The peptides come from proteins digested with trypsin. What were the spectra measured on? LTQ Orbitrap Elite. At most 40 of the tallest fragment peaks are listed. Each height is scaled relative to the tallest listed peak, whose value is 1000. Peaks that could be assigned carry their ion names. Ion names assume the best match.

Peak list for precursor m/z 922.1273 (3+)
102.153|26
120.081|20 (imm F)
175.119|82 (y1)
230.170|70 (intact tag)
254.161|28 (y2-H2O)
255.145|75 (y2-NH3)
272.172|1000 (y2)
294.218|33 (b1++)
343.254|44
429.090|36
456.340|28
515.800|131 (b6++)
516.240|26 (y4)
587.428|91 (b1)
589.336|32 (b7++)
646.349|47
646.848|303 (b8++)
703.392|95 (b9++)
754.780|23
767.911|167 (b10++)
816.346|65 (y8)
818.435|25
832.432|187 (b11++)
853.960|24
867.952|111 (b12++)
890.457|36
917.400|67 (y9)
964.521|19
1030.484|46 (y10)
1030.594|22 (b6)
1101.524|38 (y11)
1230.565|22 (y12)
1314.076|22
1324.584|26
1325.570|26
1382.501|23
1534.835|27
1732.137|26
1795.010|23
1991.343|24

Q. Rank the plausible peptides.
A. [TMT6plex]-K[TMT6plex]PSSGDFDLEEALTGGADEDPR
Certainty: 99%

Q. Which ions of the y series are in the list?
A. y1, y2, y4, y8, y9, y10, y11 and y12.

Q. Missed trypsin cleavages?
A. No site was missed.

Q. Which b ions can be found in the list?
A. b1, b6, b7, b8, b9, b10, b11 and b12.

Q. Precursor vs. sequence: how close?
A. With a calculated m/z of 922.1274, the error comes to -0.1 ppm.